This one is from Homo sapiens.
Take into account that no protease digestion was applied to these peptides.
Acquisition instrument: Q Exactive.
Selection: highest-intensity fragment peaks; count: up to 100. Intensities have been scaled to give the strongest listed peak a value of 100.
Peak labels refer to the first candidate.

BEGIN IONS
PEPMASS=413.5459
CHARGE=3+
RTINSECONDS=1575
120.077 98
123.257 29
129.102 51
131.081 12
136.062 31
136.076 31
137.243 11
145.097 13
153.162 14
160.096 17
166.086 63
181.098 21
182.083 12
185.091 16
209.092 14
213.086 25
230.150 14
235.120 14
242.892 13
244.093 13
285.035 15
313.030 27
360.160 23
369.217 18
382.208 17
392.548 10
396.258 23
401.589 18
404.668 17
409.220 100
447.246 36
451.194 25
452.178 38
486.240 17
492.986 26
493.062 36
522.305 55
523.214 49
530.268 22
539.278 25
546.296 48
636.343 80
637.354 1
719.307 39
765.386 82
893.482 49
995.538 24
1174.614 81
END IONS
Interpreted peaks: 166.086 (y1+ +F) | 409.220 (y3+ +RS) | 522.305 (y4+ +L) | 636.343 (y5+ +N) | 765.386 (y6+ +E) | 893.482 (y7+ +K) | 447.246 (y7++) | 546.296 (y9++ +PT) | 181.098 (b2-CH4SO+) | 539.278 (b5-CH4SO+)
Sequence: M(ox)PTKENLRSF, probability 99%
Monoisotopic mass: 1237.6125 Da
Cleavages seen: 7 of 9
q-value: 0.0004
Species: Homo sapiens
Precursor neutral mass: 1237.616 Da
Order taken from the database: P2-T3, R8-S9